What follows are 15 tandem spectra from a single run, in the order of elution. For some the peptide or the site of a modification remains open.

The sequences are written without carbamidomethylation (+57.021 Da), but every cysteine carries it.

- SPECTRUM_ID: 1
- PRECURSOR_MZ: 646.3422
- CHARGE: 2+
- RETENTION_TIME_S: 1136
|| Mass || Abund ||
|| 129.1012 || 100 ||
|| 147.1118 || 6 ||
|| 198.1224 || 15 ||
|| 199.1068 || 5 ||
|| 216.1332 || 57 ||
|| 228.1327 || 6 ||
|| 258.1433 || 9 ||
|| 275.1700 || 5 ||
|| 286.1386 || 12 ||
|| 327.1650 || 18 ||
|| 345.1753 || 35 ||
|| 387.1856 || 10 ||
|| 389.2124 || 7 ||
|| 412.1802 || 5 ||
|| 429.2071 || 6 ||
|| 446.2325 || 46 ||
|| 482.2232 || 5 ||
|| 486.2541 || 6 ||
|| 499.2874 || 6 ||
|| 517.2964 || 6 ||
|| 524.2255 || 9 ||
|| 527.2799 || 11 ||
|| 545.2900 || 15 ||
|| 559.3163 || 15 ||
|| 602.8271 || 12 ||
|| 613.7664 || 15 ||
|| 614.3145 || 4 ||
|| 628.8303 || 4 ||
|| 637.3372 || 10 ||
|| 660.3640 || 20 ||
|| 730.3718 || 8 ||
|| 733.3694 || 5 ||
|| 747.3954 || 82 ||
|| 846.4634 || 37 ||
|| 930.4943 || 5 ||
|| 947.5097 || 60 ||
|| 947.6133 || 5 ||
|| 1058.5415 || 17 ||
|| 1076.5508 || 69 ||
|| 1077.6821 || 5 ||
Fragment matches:
y1 147.1118
y7 846.4634
y8 947.5097
b3 258.1433
b4 345.1753
y1-18 129.1012
b4-18 327.1650
precursor-18^2+ 637.3372
Sequence: AVSSTQTKNVEK, 0.90

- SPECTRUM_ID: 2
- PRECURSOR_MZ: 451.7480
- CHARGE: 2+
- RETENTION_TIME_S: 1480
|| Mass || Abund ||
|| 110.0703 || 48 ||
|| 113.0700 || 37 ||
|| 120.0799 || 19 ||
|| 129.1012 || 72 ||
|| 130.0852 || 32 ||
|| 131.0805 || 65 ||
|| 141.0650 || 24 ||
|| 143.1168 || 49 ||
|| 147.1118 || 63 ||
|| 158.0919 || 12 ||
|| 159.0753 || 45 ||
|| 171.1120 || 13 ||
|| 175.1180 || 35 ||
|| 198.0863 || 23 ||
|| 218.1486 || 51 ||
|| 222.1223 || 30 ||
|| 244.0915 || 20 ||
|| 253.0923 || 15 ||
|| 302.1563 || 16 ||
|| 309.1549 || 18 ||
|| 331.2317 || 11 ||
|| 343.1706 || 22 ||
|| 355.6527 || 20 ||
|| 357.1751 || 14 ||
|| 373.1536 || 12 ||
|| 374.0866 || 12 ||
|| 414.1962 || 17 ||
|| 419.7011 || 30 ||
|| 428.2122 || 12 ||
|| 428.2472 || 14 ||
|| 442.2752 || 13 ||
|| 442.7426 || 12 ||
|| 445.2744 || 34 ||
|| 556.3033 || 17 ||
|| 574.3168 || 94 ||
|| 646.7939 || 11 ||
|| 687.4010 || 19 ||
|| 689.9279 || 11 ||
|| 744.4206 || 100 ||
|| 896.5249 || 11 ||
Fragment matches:
y1 147.1118
y2 218.1486
y3 331.2317
y4 445.2744
y5 574.3168
y6 687.4010
y7 744.4206
b2 159.0753
y1-18 129.1012
y1-17 130.0852
y4-17 428.2472
y5-18 556.3033
b2-18 141.0650
b3-18 198.0863
a2 131.0805
precursor-18^2+ 442.7426
internal GI-28 143.1168
internal GI 171.1120
internal EN 244.0915
internal IEN 357.1751
internal GIEN 414.1962
internal ENIA 428.2122
Sequence: GTGIENIAK, 0.99

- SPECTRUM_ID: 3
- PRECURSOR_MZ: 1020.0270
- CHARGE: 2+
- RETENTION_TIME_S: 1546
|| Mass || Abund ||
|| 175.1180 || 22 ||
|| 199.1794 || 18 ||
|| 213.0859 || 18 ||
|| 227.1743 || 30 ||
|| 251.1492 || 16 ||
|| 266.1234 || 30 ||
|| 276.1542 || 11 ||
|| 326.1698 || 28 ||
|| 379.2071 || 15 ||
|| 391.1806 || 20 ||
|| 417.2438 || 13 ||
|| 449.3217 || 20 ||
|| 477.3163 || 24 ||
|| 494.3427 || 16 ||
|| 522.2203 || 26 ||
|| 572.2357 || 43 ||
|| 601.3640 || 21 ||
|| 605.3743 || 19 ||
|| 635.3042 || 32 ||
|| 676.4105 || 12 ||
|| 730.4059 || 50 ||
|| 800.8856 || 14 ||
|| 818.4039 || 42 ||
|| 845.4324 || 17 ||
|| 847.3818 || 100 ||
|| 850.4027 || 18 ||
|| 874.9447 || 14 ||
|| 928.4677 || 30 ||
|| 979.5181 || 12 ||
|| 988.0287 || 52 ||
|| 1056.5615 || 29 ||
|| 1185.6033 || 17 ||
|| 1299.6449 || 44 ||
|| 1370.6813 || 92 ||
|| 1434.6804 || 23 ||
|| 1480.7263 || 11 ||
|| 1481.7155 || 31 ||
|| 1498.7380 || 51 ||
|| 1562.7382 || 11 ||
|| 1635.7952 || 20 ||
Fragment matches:
y1 175.1180
y3 417.2438
y5 601.3640
y6 730.4059
y7 845.4324
y12 1434.6804
y13 1562.7382
y14^2+ 850.4027
b2 227.1743
b4 477.3163
b5 605.3743
b6 676.4105
y8-64 928.4677
y9-64 1056.5615
y10-64 1185.6033
y11-64 1299.6449
y12-64 1370.6813
y13-64 1498.7380
y14-64 1635.7952
y14-64^2+ 818.4039
a2 199.1794
a4 449.3217
precursor-64^2+ 988.0287
internal IHQ 379.2071
Sequence: ILIHQANEKM(ox)DEAIIER, 0.99

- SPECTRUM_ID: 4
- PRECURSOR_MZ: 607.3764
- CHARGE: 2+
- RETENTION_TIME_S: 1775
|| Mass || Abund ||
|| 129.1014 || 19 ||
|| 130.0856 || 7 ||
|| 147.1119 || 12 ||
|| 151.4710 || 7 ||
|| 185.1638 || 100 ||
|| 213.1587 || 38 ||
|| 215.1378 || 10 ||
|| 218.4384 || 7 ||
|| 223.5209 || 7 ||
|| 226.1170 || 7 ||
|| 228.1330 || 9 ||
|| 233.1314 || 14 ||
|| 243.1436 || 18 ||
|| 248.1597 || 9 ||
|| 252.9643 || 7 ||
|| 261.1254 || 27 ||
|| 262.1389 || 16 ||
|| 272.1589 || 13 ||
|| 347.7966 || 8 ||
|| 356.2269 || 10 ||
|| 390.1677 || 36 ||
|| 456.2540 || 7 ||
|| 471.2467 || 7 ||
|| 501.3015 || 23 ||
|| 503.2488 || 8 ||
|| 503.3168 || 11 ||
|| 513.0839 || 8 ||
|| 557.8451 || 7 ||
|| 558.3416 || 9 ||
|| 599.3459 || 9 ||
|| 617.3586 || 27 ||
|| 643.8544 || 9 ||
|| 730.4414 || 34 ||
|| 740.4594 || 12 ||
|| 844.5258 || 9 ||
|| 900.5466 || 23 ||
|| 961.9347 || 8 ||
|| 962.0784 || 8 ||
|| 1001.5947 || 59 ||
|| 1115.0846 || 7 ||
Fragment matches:
y1 147.1119
y2 262.1389
y4 503.3168
y5 617.3586
y6 730.4414
y8 900.5466
y9 1001.5947
y9^2+ 501.3015
y10^2+ 557.8451
b2 213.1587
y1-18 129.1014
y1-17 130.0856
y5-18 599.3459
a2 185.1638
internal LT 215.1378
internal IN 228.1330
internal NK 243.1436
internal LTG 272.1589
internal INK 356.2269
y10^2+ isotope 558.3416
Sequence: VLTGLINKIDK, 0.99

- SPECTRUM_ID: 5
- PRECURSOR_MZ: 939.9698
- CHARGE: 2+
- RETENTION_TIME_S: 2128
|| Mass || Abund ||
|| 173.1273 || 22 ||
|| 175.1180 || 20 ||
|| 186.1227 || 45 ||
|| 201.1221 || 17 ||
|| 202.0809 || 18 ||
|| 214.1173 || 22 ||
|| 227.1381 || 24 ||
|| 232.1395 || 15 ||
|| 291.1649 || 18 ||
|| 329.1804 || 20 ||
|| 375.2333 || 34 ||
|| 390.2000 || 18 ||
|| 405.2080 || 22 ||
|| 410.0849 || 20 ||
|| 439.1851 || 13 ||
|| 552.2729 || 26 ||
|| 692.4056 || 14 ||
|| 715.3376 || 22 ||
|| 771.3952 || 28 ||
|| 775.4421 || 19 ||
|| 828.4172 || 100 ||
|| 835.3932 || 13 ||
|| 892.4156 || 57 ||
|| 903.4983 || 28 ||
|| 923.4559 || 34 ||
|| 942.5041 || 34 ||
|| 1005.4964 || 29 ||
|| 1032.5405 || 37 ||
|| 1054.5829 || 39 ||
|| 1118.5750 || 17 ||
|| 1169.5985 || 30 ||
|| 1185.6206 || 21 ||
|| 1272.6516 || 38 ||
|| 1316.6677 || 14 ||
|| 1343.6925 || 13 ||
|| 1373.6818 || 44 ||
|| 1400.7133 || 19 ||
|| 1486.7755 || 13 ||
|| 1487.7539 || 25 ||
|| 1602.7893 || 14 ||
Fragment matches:
y1 175.1180
y2 232.1395
y6 692.4056
b2 201.1221
b3 329.1804
y7-64 775.4421
y8-64 903.4983
y9-64 1032.5405
y10-64 1169.5985
y11-64 1316.6677
y12-64 1373.6818
y13-64 1486.7755
a2 173.1273
Sequence: SLQLGFHEQM(ox)SFIIGR, 0.90
Probably co-isolated: NVNSGASMLLGPTM(ox)DSLR, 2+, precursor 939.95. Ions: b2 214.1173, y3 375.2333, y7 835.3932, y8 892.4156, y9 1005.4964, y10 1118.5750

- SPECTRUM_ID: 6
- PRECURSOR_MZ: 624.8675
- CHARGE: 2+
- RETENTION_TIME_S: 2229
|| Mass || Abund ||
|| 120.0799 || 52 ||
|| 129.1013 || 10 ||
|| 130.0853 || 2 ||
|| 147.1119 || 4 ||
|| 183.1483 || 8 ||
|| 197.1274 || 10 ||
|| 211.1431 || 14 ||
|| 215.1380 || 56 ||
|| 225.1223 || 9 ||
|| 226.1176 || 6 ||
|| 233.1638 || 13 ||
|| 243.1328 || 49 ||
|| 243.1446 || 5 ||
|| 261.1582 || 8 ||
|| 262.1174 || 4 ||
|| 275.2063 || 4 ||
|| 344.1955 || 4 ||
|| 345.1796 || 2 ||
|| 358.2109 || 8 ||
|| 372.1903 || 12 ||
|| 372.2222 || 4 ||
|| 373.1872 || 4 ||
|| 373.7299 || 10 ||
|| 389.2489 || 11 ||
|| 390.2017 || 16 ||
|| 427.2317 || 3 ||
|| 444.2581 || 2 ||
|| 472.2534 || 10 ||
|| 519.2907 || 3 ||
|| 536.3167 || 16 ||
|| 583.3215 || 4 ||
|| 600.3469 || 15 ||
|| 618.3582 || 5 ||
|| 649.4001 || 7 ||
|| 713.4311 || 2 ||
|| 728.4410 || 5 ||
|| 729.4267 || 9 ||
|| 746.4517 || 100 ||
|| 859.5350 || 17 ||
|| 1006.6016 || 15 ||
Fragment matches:
y1 147.1119
y2 275.2063
y3 389.2489
y4 536.3167
y5 649.4001
y6 746.4517
y6^2+ 373.7299
y7 859.5350
y8 1006.6016
b2 243.1328
b3 390.2017
y1-18 129.1013
y1-17 130.0853
y3-17 372.2222
y4-17 519.2907
y6-17 729.4267
b2-18 225.1223
b3-18 372.1903
a2 215.1380
internal LP-28 183.1483
internal LP 211.1431
internal LF-28 233.1638
internal NK 243.1446
internal LF 261.1582
internal FN 262.1174
internal FLP 358.2109
internal PLFN 472.2534
internal PLFNK 600.3469
imm F 120.0799
Sequence: ELFLPLFNKK, 0.99

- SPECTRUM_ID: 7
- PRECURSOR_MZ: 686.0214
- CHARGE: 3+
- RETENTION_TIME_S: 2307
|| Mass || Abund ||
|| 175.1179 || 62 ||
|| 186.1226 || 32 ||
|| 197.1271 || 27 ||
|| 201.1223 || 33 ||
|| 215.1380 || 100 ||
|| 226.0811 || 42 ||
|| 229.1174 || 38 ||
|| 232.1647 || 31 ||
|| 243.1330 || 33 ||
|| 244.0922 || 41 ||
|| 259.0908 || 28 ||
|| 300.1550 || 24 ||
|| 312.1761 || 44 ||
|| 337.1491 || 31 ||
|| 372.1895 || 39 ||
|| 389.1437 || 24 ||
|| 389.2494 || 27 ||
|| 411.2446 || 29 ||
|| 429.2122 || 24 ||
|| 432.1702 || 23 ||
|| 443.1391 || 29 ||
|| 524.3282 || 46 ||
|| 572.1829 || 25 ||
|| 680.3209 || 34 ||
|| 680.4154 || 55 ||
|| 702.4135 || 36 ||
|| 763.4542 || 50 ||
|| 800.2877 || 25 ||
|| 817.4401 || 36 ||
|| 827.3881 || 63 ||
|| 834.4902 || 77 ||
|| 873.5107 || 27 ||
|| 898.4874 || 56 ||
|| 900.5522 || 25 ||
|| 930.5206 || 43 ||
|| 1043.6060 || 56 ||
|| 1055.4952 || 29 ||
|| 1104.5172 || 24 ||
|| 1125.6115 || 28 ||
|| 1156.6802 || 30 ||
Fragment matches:
y1 175.1179
y2 312.1761
y3 411.2446
y4 524.3282
y6 680.4154
y8 898.4874
y10 1125.6115
b2 243.1330
y7-64 763.4542
y8-64 834.4902
b3-18 372.1895
b4-18 429.2122
a2 215.1380
Sequence: ELFGIDQQNIAM(ox)GVLVHR, 0.90

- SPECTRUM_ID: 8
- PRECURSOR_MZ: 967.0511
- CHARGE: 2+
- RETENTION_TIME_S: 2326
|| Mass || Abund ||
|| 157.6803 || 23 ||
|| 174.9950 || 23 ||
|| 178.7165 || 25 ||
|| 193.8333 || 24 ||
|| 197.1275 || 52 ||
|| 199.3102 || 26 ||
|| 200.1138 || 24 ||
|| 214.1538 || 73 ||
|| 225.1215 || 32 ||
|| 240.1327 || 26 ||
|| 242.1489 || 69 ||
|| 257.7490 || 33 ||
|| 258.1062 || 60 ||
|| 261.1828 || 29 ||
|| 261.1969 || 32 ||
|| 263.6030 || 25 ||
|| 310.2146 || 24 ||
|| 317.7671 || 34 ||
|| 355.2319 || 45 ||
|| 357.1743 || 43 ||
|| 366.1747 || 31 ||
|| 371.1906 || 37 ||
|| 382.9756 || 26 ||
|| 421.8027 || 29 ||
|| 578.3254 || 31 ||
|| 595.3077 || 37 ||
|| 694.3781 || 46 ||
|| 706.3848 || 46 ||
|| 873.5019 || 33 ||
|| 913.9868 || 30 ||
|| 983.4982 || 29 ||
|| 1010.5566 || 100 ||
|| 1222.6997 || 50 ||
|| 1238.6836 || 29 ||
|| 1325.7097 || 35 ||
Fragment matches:
y7 873.5019
y8 1010.5566
y10 1222.6997
b2 242.1489
b3 355.2319
b2-17 225.1215
b5-17 595.3077
b6-17 694.3781
a2 214.1538
internal QEV 357.1743
internal HLD 366.1747
internal LQE 371.1906
Sequence: QLLQEVLVHLDQLKEK, 0.90

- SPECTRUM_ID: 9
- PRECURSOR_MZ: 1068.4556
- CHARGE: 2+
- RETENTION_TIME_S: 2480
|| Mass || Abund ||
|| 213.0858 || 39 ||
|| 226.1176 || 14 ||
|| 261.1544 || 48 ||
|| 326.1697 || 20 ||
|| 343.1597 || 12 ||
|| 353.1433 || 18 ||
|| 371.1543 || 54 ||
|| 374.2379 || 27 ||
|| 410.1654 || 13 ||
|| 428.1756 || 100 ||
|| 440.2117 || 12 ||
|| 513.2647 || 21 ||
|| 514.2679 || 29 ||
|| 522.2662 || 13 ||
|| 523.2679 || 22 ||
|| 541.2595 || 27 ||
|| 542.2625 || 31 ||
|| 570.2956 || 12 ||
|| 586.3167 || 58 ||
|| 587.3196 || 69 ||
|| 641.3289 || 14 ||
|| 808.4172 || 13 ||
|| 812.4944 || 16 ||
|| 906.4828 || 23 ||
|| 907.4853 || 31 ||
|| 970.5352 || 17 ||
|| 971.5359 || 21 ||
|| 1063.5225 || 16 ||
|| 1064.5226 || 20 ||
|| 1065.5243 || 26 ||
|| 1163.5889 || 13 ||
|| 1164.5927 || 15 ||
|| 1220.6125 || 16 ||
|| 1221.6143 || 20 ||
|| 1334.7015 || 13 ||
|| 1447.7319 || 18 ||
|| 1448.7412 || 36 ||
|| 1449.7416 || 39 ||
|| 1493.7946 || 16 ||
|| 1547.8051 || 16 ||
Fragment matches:
y11 1220.6125
y11 isotope 1221.6143
Sequence: MPMMYM(ox)DDAIDATINIM(ox)K, 0.30; MPMM(ox)YMDDAIDATINIM(ox)K, 0.10; MPM(ox)MYMDDAIDATINIM(ox)K, 0.10

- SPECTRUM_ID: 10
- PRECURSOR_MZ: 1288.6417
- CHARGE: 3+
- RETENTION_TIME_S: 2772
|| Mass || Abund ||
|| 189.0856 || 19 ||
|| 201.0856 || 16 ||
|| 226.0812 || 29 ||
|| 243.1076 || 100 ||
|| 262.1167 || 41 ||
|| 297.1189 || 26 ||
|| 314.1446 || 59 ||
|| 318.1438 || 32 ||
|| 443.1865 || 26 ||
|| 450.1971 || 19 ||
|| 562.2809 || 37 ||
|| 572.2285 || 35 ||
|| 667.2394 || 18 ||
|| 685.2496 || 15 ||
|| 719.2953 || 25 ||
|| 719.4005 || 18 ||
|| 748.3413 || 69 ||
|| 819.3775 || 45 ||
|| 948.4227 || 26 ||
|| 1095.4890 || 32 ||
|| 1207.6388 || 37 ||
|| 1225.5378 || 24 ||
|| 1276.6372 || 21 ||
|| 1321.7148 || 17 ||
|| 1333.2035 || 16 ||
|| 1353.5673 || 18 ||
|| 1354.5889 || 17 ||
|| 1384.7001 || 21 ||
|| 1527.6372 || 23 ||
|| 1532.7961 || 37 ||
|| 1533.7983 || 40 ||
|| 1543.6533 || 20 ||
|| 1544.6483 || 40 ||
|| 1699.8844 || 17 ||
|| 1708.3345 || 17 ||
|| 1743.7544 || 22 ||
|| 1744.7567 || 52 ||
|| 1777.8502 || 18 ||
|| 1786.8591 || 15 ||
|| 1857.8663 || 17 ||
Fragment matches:
y6 719.4005
y10 1207.6388
y13 1532.7961
y22^2+ 1276.6372
y23^2+ 1333.2035
b2 189.0856
b4 450.1971
b3-18 318.1438
y13 isotope 1533.7983
Sequence: STFNYGSDLLTITAITNFKDEPDIFNNLSESIKR, 0.60

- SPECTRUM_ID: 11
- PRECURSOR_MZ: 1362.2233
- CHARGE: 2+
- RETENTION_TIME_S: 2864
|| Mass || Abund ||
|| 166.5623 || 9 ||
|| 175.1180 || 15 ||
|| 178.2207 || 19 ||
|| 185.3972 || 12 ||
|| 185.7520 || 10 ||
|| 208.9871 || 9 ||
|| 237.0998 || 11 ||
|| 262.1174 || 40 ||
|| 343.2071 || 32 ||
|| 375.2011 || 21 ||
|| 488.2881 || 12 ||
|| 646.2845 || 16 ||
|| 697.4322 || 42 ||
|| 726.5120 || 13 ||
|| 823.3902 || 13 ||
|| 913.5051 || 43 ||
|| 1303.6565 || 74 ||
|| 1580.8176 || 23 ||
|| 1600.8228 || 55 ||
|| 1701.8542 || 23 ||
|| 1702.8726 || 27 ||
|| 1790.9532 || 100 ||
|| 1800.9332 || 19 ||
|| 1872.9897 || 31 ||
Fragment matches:
y1 175.1180
y3 343.2071
y6 697.4322
y8 913.5051
y14 1580.8176
y16 1790.9532
b2 262.1174
b3 375.2011
b4 488.2881
y17-17 1872.9897
Sequence: FNILTSSAVPLPIENVDTDQIIPAR, 0.90

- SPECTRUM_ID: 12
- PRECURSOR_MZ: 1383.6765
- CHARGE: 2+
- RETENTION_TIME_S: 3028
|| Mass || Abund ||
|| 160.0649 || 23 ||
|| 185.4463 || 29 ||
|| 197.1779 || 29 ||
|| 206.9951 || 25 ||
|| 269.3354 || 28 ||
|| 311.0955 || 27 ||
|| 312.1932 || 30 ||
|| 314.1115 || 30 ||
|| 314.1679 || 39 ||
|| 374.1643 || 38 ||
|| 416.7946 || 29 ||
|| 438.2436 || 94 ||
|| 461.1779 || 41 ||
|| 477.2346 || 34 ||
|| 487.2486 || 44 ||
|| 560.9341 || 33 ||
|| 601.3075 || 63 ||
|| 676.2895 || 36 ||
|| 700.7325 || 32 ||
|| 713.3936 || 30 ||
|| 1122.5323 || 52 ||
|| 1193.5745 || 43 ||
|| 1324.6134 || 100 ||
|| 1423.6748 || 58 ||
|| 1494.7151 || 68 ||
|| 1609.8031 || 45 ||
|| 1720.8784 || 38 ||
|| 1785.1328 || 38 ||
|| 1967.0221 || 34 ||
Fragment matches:
y4 438.2436
y5 601.3075
y10 1122.5323
y11 1193.5745
y12 1324.6134
y13 1423.6748
y14 1494.7151
y16 1720.8784
b4 374.1643
b5 487.2486
internal CTAQ 461.1779
Sequence: ATSNICTAQVLLAVMAGMYAVYHGPK, 0.90

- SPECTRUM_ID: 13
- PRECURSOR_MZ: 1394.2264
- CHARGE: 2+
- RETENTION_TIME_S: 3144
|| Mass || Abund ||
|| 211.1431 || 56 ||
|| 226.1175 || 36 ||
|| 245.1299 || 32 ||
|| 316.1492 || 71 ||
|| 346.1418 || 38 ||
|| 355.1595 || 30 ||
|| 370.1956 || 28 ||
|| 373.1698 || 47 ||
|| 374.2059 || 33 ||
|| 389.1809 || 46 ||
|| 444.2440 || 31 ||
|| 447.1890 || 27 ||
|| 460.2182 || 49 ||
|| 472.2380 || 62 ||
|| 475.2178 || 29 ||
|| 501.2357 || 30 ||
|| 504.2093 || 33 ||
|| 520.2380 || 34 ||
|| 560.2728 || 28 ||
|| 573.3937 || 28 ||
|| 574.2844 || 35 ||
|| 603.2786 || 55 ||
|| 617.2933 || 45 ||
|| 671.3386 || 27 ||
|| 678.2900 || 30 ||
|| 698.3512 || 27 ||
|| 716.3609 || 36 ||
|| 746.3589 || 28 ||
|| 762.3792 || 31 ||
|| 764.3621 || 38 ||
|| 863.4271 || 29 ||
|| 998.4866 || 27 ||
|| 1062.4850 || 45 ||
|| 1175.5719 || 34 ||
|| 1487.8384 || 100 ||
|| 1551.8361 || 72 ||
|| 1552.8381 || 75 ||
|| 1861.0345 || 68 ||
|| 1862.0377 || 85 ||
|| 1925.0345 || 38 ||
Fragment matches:
y5 573.3937
y14 1551.8361
y17 1925.0345
b4 373.1698
b5 472.2380
b6 603.2786
b7 716.3609
b8 863.4271
y14-64 1487.8384
y17-64 1861.0345
b4-18 355.1595
b7-18 698.3512
a5 444.2440
internal VTD 316.1492
internal DVM 346.1418
internal PLY 374.2059
internal YPQ 389.1809
internal TDVM 447.1890
internal PQYA 460.2182
internal PQYAM(ox)A 678.2900
internal PLYPQY 762.3792
y14 isotope 1552.8381
y17-64 isotope 1862.0377
Sequence: GVTDVMLFPLYPQYAM(ox)ASTLTILVK, 0.90

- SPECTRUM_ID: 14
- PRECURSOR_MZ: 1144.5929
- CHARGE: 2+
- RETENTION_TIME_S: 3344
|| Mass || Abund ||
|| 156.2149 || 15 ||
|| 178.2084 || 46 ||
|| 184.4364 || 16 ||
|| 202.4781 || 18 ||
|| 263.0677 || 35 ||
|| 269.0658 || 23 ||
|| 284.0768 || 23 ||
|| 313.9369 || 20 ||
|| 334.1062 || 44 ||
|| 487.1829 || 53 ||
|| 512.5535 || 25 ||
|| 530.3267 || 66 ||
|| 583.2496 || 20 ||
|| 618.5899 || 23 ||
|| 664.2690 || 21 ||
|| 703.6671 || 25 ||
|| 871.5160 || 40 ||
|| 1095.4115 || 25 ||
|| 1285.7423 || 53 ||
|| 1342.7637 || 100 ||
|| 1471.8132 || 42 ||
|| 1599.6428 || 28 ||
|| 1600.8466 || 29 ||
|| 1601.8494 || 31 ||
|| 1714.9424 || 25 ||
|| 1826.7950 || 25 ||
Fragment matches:
y4 530.3267
y7 871.5160
y11 1285.7423
y12 1342.7637
y13 1471.8132
y14 1600.8466
b4-17 487.1829
internal M(ox)D 263.0677
internal M(ox)DA 334.1062
y14 isotope 1601.8494
Sequence: QIM(ox)DALEEGPAFVLLDEILR, 0.90

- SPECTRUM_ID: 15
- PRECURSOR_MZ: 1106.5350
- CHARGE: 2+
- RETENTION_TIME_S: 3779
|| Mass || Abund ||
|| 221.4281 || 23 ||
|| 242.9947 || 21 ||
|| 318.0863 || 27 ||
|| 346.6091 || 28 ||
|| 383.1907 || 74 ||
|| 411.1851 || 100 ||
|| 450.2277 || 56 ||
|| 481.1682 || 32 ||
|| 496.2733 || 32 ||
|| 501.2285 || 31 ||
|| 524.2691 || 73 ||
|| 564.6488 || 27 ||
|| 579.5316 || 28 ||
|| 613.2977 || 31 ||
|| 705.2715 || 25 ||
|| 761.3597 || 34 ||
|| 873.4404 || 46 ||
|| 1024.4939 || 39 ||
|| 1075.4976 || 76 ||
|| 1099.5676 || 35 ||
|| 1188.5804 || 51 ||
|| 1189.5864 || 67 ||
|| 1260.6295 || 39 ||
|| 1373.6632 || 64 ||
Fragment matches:
y4 450.2277
y7 873.4404
y9 1075.4976
y10 1188.5804
y12 1373.6632
b4 411.1851
b5 524.2691
b10 1024.4939
a4 383.1907
a5 496.2733
y10 isotope 1189.5864
Sequence: (pyro)-QADLISDINALSDIFYTSSR, 0.90

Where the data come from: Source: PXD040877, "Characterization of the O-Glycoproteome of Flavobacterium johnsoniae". The sample comes from Flavobacterium johnsoniae UW101. Conditions of this sample: strain: UW101; material: soluble fraction; extract: SDS-PAGE gel bands, trypsin digest. Enzyme used for proteolysis: trypsin. Acquired on Orbitrap Fusion Lumos.